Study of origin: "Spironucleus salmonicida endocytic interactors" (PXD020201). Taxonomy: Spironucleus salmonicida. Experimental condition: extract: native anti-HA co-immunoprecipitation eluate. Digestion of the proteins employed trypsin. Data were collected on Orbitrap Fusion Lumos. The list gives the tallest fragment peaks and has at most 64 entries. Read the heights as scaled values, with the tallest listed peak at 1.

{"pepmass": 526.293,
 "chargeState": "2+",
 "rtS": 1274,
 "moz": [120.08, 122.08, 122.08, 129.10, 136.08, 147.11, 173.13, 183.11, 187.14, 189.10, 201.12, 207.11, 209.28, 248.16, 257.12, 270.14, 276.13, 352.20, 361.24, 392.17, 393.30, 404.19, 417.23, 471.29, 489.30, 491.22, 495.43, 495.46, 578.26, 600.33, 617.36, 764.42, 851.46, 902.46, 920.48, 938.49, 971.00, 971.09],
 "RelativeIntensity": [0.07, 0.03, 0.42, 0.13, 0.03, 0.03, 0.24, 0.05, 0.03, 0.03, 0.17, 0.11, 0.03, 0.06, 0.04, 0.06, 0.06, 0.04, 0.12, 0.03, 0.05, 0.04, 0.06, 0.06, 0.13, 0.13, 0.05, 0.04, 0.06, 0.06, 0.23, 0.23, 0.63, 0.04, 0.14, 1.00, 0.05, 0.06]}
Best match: ISSFQQITK 0.99
Modifications: none; Intensity explained: 77%; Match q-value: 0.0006; Protein match: Uncharacterized protein (SS50377_15357, V6LJN6); Protein's organism: Spironucleus salmonicida; Precursor neutral mass: 1050.571 Da
Annotated peaks: {"120.08": "imm F", "129.10": "y1-H2O", "147.11": "y1", "173.13": "a2", "183.11": "b2-H2O", "201.12": "b2", "248.16": "y2", "257.12": "int. QQ", "270.14": "b3-H2O", "276.13": "int. FQ", "361.24": "y3", "404.19": "int. FQQ", "417.23": "y7-H2O++", "471.29": "y4-H2O", "489.30": "y4", "491.22": "int. SFQQ", "600.33": "y5-NH3", "617.36": "y5", "764.42": "y6", "851.46": "y7", "920.48": "y8-H2O", "938.49": "y8"}